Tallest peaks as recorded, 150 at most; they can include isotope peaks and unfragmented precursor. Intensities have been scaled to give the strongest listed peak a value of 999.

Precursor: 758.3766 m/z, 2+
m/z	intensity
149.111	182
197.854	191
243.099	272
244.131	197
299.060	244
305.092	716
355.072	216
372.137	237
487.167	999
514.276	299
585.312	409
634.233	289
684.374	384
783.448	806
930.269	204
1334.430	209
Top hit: (fo)-DVEDFVVVAGNPAR
P(correct): 90%
Modified residues: formylation on the N-terminus | Molecular formula: C66H102N18O23 | Calculated mass: 1514.7365 Da | Error: +1.4 ppm | Share of listed intensity explained: 63% | Bond coverage: 8 of 13 | Protein: Maltose/galactoside acetyltransferase domain-containing protein (SMACR_08658, A0A8S8ZKL0) | Residues: 205-218 | Species: Sordaria macrospora
Peak identities: b2 = 243.099 | b3 = 372.137 | b4 = 487.167 | y5 = 514.276 | y6 = 585.312 | b5 = 634.233 | y7 = 684.374 | y8 = 783.448

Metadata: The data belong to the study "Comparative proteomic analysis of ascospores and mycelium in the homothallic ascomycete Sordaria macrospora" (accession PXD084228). Biological source: Sordaria macrospora. Sample conditions: genotype: wild type; medium: SWG medium. The peptides result from digestion with trypsin. Tandem mass spectra were obtained on Q Exactive HF by means of HCD fragmentation.